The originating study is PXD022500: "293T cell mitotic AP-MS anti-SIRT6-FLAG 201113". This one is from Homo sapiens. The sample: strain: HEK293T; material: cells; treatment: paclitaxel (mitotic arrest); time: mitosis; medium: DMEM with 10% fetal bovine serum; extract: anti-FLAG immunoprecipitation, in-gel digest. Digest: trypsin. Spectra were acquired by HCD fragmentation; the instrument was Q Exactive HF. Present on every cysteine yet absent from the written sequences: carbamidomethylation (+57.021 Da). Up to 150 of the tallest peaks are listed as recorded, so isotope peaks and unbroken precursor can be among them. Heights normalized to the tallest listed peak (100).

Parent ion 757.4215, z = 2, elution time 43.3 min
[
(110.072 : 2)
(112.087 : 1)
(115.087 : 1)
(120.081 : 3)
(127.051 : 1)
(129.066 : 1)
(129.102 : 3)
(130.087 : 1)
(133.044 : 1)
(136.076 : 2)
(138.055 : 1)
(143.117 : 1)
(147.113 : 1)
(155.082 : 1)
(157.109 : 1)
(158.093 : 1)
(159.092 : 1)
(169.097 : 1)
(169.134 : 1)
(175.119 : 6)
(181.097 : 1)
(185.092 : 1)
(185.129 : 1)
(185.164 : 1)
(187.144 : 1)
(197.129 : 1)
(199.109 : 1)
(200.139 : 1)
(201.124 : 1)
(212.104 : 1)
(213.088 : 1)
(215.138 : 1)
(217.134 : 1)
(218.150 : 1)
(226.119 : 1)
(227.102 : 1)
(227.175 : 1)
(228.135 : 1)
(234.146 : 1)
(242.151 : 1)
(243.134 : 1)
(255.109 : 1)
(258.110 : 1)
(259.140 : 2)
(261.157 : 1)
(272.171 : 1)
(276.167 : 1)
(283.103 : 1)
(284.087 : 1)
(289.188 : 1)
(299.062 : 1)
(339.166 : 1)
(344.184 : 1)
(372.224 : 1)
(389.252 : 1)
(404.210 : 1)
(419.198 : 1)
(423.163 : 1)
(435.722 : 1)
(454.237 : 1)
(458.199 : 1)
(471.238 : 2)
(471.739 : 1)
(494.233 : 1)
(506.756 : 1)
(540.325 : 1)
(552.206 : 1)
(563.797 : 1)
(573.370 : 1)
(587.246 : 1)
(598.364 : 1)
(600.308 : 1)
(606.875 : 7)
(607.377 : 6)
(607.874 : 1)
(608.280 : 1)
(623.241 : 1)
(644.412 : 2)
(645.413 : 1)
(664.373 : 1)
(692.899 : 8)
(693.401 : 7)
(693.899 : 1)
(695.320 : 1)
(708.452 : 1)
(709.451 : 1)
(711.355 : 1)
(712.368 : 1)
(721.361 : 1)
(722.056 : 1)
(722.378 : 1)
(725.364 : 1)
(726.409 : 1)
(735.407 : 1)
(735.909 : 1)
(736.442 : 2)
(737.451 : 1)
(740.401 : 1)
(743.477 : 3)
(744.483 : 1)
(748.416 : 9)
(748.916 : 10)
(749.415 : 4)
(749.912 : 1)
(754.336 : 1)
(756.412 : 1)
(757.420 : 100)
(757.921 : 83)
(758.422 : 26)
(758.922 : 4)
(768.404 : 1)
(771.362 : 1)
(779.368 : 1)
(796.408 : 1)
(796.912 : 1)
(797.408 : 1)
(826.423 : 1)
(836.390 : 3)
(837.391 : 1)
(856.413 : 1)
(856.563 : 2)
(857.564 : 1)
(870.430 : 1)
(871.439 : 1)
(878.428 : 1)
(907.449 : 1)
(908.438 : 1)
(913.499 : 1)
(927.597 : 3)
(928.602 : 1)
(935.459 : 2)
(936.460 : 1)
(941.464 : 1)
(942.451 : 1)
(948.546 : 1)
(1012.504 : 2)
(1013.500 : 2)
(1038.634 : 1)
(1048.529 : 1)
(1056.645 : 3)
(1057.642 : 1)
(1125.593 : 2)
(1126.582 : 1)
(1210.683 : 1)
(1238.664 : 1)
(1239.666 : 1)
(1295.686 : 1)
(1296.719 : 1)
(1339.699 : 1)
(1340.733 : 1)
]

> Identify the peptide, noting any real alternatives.
EGDREAIVAALLTR
Estimated probability: 99%
Lower-ranked matches: n/a

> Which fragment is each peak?
- 112.087: imm R-NH3
- 157.109: y1-H2O+
- 158.093: y1-NH3+
- 175.119: y1+
- 185.129: internal AI
- 187.144: internal LT-CO
- 197.129: internal LT-H2O
- 215.138: internal LT
- 227.175: internal LL
- 242.151: internal VAA
- 259.140: y2-NH3+
- 276.167: y2+
- 284.087: b3-H2O+
- 372.224: y3-NH3+
- 389.252: y3+
- 435.722: b8++
- 458.199: b4+
- 471.238: b9++
- 471.739: b9++ 13C
- 506.756: b10++
- 573.370: y5+
- 587.246: b5+
- 598.364: y11-NH3++
- 606.875: y11++
- 607.377: y11++ 13C
- 607.874: y11++ 13C2
- 644.412: y6+
- 645.413: y6+ 13C
- 692.899: y13++
- 693.401: y13++ 13C
- 693.899: y13++ 13C2
- 743.477: y7+
- 744.483: y7+ 13C
- 748.416: precursor-H2O++
- 748.916: precursor-NH3++
- 749.415: precursor-NH3++ 13C
- 749.912: precursor-NH3++ 13C2
- 754.336: b7-NH3+
- 757.420: precursor++
- 757.921: precursor++ 13C
- 758.422: precursor++ 13C2
- 758.922: precursor++ 13C3
- 771.362: b7+
- 856.563: y8+
- 857.564: y8+ 13C
- 870.430: b8+
- 871.439: b8+ 13C
- 927.597: y9+
- 928.602: y9+ 13C
- 941.464: b9+
- 1012.504: b10+
- 1013.500: b10+ 13C
- 1038.634: y10-H2O+
- 1056.645: y10+
- 1057.642: y10+ 13C
- 1125.593: b11+
- 1210.683: a12+
- 1238.664: b12+
- 1239.666: b12+ 13C